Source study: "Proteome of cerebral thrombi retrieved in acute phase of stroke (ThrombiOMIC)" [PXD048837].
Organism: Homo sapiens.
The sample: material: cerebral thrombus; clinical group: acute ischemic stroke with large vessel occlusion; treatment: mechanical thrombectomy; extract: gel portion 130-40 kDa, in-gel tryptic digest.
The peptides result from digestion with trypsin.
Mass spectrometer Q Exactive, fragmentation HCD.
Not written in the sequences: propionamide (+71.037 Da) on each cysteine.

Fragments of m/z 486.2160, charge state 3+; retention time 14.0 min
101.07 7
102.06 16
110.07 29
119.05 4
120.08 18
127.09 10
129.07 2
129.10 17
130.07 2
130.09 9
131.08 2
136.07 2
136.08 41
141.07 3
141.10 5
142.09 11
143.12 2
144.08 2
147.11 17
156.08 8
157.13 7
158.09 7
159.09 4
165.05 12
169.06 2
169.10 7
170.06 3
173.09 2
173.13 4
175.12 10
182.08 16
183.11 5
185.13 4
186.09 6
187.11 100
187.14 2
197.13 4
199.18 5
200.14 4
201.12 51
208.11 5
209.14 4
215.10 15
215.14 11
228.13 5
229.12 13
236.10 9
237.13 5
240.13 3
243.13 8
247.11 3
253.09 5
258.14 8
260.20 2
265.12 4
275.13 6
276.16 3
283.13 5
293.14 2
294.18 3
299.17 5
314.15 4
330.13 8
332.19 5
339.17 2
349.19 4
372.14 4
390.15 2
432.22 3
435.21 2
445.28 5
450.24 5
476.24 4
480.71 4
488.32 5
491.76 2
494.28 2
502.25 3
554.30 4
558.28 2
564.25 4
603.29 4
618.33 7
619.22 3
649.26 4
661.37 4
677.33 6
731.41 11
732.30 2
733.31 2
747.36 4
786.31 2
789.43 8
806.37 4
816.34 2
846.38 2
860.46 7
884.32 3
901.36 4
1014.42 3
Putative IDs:
- DVDIIDHHDNTY | 95%
Chemical formula: C62H89N17O24
Mass error: -0.3 ppm
Intensity explained: 31%
Bonds covered: 7 of 11
Protein match: Filamin-A (FLNA, P21333)
Protein positions: 922-933
Organism: Homo sapiens
Precursor neutral mass: 1455.626 Da
Termini: one end was not made by the enzyme
Stretches of unproven order: D1-V2, I5-D6, H8-N10
Peak identities: a2+ 187.11, Y immonium 136.08, H immonium 110.07, y1+ 182.08, b2+ 215.10, b3+ 330.13, y2+ 283.13, y5+ 649.26, y2-H2O+ 265.12, y7-NH3+ 884.32, y8+ 1014.42, internal-DHH 390.15, y6+ 786.31